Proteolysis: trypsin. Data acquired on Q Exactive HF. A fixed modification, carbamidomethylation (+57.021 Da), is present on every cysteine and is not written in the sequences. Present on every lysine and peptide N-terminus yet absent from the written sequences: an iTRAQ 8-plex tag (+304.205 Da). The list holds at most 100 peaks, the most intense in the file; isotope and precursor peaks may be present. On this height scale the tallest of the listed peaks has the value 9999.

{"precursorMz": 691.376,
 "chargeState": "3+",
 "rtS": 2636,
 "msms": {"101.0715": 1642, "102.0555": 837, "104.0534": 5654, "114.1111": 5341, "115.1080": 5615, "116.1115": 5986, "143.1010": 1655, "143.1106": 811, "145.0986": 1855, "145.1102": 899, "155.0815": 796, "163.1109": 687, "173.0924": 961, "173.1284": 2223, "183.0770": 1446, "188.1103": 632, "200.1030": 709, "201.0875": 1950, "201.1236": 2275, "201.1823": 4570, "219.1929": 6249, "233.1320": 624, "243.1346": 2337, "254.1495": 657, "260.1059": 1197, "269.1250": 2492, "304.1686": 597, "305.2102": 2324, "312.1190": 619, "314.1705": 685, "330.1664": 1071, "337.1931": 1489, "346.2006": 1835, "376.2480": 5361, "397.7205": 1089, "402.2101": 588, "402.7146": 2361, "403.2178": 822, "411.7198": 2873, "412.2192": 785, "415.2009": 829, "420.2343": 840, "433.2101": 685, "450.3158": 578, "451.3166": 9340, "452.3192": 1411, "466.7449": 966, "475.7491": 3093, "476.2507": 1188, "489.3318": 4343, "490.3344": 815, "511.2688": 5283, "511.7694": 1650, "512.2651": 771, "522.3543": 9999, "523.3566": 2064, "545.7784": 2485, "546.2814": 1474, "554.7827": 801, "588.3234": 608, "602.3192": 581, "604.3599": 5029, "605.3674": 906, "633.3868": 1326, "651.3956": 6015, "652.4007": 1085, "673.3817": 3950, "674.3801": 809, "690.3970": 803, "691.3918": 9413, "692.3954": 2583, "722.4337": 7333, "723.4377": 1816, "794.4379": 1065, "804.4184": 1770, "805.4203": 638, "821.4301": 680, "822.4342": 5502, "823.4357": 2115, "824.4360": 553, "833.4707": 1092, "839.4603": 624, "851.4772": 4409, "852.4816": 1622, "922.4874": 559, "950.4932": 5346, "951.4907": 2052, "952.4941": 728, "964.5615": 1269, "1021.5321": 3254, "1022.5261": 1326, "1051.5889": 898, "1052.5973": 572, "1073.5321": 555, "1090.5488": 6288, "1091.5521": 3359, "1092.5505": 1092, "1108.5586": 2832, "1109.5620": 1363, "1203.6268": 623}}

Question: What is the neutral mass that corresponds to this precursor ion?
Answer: With 1.00728 as the proton mass, (m/z − 1.00728) × 3 = 2071.106 Da.

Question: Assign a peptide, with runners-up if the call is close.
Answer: AIDSMQASLEAEAK (high) or AVESMQASLEAEAK (very low)

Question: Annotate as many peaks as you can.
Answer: 101.07 immonium Q | 102.06 immonium E | 104.05 immonium M | 114.11 tag reporter | 115.11 tag reporter | 116.11 tag reporter | 173.09 internal EA-CO | 173.13 internal SL-CO | 183.08 internal EA-H2O | 200.10 internal QA | 201.09 internal EA | 201.12 internal SL | 243.13 internal LE | 260.11 internal MQ | 305.21 whole tag | 314.17 internal LEA | 330.17 internal SLE | 376.25 b1 | 451.32 y1 | 452.32 y1 isotope | 489.33 b2 | 490.33 b2 isotope | 522.35 y2 | 523.36 y2 isotope | 604.36 b3 | 605.37 b3 isotope | 633.39 y3-H2O | 651.40 y3 | 652.40 y3 isotope | 673.38 b4-H2O | 674.38 b4-H2O isotope | 722.43 y4 | 723.44 y4 isotope | 794.44 a5 | 804.42 b5-H2O | 805.42 b5-H2O isotope | 822.43 b5 | 823.44 b5 isotope | 824.44 b5 2nd isotope | 833.47 y5-H2O | 851.48 y5 | 852.48 y5 isotope | 950.49 b6 | 951.49 b6 isotope | 952.49 b6 2nd isotope | 964.56 y6 | 1021.53 b7 | 1051.59 y7 | 1052.60 y7 isotope | 1090.55 b8-H2O | 1091.55 b8-H2O isotope | 1092.55 b8-H2O 2nd isotope | 1108.56 b8 | 1109.56 b8 isotope | 1203.63 b9-H2O

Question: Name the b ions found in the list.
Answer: b1, b2, b3, b5, b6, b7 and b8.

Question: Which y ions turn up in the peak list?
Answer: y1, y2, y3, y4, y5, y6 and y7.

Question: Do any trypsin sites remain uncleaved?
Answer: None were missed.